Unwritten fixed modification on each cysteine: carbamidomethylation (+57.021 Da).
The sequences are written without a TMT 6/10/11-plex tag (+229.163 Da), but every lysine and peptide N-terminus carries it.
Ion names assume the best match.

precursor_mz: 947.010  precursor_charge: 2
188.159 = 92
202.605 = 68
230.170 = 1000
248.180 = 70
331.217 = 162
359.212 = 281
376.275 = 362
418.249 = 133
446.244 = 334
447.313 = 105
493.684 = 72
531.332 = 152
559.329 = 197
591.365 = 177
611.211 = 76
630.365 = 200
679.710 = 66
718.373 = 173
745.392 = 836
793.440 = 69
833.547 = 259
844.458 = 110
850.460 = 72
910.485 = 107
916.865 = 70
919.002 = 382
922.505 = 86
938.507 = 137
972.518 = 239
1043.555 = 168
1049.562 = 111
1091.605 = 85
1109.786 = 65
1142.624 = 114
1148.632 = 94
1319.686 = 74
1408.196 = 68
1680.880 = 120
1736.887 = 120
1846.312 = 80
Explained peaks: 230.17 tag ion | 331.22 a1 | 359.21 b1 | 376.28 y1 | 418.25 a2 | 446.24 b2 | 531.33 a3 | 559.33 b3 | 591.37 y3 | 630.37 b4 | 745.39 b5 | 844.46 b6 | 850.46 y5 | 972.52 b7 | 1043.56 b8 | 1049.56 y7 | 1142.62 b9 | 1148.63 y8
Likeliest peptide: ESLADVQAVCSQK, probability 99%
Mods: only the fixed ones | Elemental formula: C74[13C]8H139N19[15N]2O27S | Monoisotopic mass: 1892.0079 Da | Share of listed intensity explained: 66% | Bonds covered: 11 of 12 | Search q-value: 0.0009 | Protein match: Ribonuclease pancreatic (RNASE1, P61823) | Position in protein: 75-87 | Precursor neutral mass: 1892.005 Da | Residues the ladder does not order: S11-Q12

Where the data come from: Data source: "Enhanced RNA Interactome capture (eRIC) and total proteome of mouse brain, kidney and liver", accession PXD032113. Sample from Mus musculus. Conditions of this sample: strain: C57BL/6J; genotype: wild type. The sample was digested using trypsin. Measured on Orbitrap Fusion Lumos.